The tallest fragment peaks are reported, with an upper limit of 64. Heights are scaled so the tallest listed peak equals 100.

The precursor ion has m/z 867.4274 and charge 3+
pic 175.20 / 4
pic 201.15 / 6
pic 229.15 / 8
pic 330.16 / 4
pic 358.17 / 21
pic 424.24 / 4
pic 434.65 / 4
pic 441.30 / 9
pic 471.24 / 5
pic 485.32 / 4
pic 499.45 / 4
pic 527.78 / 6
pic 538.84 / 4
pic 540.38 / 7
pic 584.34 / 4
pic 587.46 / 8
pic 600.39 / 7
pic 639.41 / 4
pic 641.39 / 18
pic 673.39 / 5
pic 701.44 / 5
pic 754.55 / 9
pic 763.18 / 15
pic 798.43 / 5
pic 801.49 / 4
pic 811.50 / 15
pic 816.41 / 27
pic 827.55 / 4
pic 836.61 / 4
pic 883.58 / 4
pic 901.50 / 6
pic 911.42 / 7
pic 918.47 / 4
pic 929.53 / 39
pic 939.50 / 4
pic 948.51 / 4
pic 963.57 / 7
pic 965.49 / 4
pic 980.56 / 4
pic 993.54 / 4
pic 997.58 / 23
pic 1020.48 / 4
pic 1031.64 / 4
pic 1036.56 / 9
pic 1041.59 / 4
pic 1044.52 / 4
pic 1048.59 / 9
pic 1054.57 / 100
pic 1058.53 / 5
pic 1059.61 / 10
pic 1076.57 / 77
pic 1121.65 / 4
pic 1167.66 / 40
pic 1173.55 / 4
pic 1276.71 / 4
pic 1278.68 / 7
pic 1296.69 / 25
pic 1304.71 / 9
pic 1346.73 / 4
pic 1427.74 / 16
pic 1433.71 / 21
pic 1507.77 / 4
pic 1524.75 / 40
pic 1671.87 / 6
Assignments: 175.20 = y1; 229.15 = a2; 424.24 = y3-NH3; 441.30 = y3; 485.32 = b4; 499.45 = y9(2+); 527.78 = y10(2+); 538.84 = b9(2+); 540.38 = y4; 584.34 = y11(2+); 587.46 = b10(2+); 600.39 = b5; 641.39 = y5; 673.39 = a6; 701.44 = b6; 754.55 = y6; 763.18 = y14(2+); 798.43 = b7-H2O; 811.50 = y7; 816.41 = b7; 827.55 = y15-H2O(2+); 836.61 = y15(2+); 901.50 = a8; 911.42 = b8-H2O; 929.53 = b8; 997.58 = y9; 1036.56 = y10-H2O; 1048.59 = a9; 1054.57 = y10; 1059.61 = b9-NH3; 1076.57 = b9; 1167.66 = y11; 1173.55 = b10; 1278.68 = y12-H2O; 1296.69 = y12; 1304.71 = b11; 1427.74 = y13; 1433.71 = b12; 1507.77 = y14-NH3; 1524.75 = y14; 1671.87 = y15
Suggested sequence: KQDIDTDIFPMEIGEGGITVHER
Posterior probability: 0.99
Share of listed intensity explained: 85%; Backbone bonds with an ion: 17 of 22; Measured neutral mass: 2599.260 Da; Residues the ladder does not order: K1-I4, E15-G16, H21-E22

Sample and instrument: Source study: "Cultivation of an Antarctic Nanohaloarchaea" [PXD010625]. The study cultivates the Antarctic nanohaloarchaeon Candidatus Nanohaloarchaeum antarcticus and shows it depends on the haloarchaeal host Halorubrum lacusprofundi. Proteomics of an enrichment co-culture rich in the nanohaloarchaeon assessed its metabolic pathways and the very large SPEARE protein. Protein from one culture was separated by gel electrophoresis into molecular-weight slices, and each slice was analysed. Conditions of this sample: run type: fraction series; organism: Candidatus Nanohaloarchaeum antarcticus with Halorubrum lacusprofundi (enrichment co-culture); material: cells (whole cell protein extract); extract: SDS-PAGE gel slice, in-gel trypsin digest; fraction: gel slice below 52 kDa. The digestion used trypsin. Data acquired on Orbitrap Fusion Lumos. Expect fragment mass errors of up to 0.5 m/z.